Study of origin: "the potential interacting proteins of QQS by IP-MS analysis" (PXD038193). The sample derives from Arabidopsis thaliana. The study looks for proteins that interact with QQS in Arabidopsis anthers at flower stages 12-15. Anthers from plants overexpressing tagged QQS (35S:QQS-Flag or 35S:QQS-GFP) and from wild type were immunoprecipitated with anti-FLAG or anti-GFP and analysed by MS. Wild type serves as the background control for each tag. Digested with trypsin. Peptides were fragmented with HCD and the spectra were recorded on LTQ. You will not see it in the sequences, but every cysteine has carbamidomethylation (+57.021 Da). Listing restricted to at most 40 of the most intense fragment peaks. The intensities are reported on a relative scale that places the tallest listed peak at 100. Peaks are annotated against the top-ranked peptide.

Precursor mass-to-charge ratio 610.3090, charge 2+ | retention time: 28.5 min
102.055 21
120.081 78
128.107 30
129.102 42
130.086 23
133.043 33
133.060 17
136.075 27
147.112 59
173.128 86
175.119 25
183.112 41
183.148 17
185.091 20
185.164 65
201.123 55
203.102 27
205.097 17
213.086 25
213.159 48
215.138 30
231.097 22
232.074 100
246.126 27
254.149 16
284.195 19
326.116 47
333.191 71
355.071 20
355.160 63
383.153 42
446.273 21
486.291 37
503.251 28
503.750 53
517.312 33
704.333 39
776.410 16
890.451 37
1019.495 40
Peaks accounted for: y(1) +K 147.112 | y(2) +W 333.191 | y(3) +I 446.273 | y(4) +A 517.312 | y(6) +CV 776.410 | y(7) +N 890.451 | y(8) +E 1019.495 | b(2) +VT 201.123 | y(1)-H2O 129.102 | y(1)-NH3 130.086 | b(2)-H2O 183.112 | a(2) 173.128 | int(VAI) 284.195 | E immonium 102.055 | C(cam) immonium 133.043
Candidates:
- VTENCVAIWK - 0.99
PTMs: only the fixed ones | Molecular formula: C54H86N14O16S | Precursor mass error: -2.7 ppm | Bonds covered: 7 of 9 | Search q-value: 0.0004 | Precursor neutral mass: 1218.603 Da | Residues the ladder does not order: V1-T2, C5-V6